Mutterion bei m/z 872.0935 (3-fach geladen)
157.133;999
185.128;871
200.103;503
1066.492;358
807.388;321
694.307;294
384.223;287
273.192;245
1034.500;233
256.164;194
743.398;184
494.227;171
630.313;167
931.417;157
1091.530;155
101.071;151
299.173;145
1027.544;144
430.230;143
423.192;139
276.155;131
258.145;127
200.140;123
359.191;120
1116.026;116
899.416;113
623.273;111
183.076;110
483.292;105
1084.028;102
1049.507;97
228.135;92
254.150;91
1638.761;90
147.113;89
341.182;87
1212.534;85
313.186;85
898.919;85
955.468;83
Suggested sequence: AIAQVGTISANSDSSVGNIIAEAM(ox)EK with a sodium ion in place of a proton (+21.982 Da) (unlocalised)
P(correct): 0.90
Labelled peaks:
mz,ion
147.113,y1
276.155,y2
423.192,y3
494.227,y4
623.273,y5
694.307,y6
807.388,y7
1034.500,y9
1091.530,y10
1066.492,y21++
1116.026,y22++
185.128,b2
256.164,b3
384.223,b4
483.292,b5
258.145,y2-H2O
359.191,y3-CH4SO
430.230,y4-CH4SO
743.398,y7-CH4SO
1027.544,y10-CH4SO
630.313,y12-H2O++
1638.761,y16-CH4SO
1084.028,y22-CH4SO++
157.133,a2
200.103,int. AQ
200.140,int. QV-CO
228.135,int. QV
299.173,int. AQV
313.186,int. IAQ
101.071,imm(Q)

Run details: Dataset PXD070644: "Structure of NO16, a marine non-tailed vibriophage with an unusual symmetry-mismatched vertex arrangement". Species in the dataset: Vibrio anguillarum and Elsinorevirus NO16. The study solves the cryo-EM structure of the non-tailed marine vibriophage NO16 and uses proteomics to identify the proteins in the virion. One run is the whole purified virion preparation. The other is a 60 kDa SDS-PAGE band excised to identify contaminants of the purification. Sample conditions: material: SDS-PAGE gel band (60 kDa) of purified phage preparation; extract: in-gel trypsin digestion. Protein digestion was performed with trypsin. Instrument: Orbitrap Exploris 240 (fragmentation by HCD).